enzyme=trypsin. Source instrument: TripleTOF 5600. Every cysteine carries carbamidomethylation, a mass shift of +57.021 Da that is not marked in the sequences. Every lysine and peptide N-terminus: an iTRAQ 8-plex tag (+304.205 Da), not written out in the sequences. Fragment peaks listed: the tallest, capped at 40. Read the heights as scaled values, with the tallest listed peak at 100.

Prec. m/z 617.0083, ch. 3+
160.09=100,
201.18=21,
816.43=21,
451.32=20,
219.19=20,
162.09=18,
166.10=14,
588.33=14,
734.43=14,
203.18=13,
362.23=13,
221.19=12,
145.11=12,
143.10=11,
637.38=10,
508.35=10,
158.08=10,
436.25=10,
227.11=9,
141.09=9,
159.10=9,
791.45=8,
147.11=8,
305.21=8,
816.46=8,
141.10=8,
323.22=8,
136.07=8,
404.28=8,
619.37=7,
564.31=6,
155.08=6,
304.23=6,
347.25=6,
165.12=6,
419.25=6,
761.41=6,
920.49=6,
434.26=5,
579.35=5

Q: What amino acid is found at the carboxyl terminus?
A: Lysine, K.

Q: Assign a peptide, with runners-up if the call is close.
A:
  GPEIDIEGPEGK (confidence 99%)

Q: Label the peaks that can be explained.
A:
451.32  y1
508.35  y2
637.38  y3
734.43  y4
791.45  y5
920.49  y6
362.23  b1
588.33  b3
816.43  b5
619.37  y3-H2O
305.21  whole tag

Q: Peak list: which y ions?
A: y1, y2, y3, y4, y5 and y6.

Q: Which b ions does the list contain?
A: b1, b3 and b5.

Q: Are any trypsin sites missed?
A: Count: 0.